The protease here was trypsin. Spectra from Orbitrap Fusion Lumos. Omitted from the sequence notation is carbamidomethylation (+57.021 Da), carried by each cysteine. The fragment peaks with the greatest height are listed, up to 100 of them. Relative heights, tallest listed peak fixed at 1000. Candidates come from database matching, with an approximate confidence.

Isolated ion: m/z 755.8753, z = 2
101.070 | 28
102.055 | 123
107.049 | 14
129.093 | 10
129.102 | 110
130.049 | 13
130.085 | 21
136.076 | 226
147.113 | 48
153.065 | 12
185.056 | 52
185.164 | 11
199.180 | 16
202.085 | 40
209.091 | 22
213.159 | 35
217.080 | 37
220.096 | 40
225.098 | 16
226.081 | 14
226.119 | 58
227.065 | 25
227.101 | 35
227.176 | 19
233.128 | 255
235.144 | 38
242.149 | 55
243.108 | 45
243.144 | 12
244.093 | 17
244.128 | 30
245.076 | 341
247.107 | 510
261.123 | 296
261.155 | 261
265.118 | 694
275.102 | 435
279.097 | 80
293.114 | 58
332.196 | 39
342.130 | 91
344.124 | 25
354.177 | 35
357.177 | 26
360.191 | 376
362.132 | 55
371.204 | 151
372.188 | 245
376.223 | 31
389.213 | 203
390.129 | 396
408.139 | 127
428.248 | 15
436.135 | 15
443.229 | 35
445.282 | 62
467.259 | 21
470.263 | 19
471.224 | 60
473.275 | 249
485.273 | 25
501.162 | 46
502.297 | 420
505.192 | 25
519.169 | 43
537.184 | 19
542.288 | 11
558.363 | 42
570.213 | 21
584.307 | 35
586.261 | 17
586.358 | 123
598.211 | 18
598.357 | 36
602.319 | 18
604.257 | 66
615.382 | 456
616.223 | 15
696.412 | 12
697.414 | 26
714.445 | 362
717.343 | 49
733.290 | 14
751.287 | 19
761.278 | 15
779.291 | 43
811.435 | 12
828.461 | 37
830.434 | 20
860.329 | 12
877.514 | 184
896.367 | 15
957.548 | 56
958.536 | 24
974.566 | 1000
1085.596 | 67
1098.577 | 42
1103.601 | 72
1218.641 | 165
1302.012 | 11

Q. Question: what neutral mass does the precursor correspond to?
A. By the relation M = (m/z − 1.00728) × 2, M is 1509.736 Da.

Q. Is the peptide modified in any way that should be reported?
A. None.

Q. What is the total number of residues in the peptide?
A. Number of residues: 12.

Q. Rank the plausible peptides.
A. EYDEPYVLLQNK, probability 99%

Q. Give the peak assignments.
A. {"y1": 147.11, "y2": 261.16, "y3": 389.21, "y4": 502.30, "y5": 615.38, "y6": 714.45, "y7": 877.51, "y8": 974.57, "y9": 1103.60, "y10": 1218.64, "b2": 293.11, "b3": 408.14, "b4": 537.18, "b7": 896.37, "y1-H2O": 129.10, "y1-NH3": 130.09, "y2-H2O": 243.14, "y2-NH3": 244.13, "y3-H2O": 371.20, "y3-NH3": 372.19, "y4-NH3": 485.27, "y5-NH3": 598.36, "y8-NH3": 957.55, "y9-H2O": 1085.60, "b2-H2O": 275.10, "b3-H2O": 390.13, "b4-H2O": 519.17, "b5-H2O": 616.22, "b6-H2O": 779.29, "a1": 102.06, "a2": 265.12, "internal VL-CO": 185.16, "internal LL-CO": 199.18, "internal EP-H2O": 209.09, "internal VL": 213.16, "internal DE-CO": 217.08, "internal DE-H2O": 227.07, "internal EP": 227.10, "internal LL": 227.18, "internal PY-CO": 233.13, "internal LQ": 242.15, "internal QN": 243.11, "internal DE": 245.08, "internal PY": 261.12, "internal YD": 279.10, "internal DEP": 342.13, "internal PYV": 360.19, "internal YVL": 376.22, "internal PYVL": 473.28, "internal YDEP": 505.19, "internal PYVLL": 586.36, "immonium Q": 101.07, "immonium Y": 136.08}

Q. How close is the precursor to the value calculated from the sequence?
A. Referenced to the computed m/z of 755.8748, the error is +0.6 ppm.

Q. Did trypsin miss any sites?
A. Count: 0.

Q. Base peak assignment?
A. Assignment for m/z 974.566: y8, i.e. the last 8 residues (PYVLLQNK), charge 1+.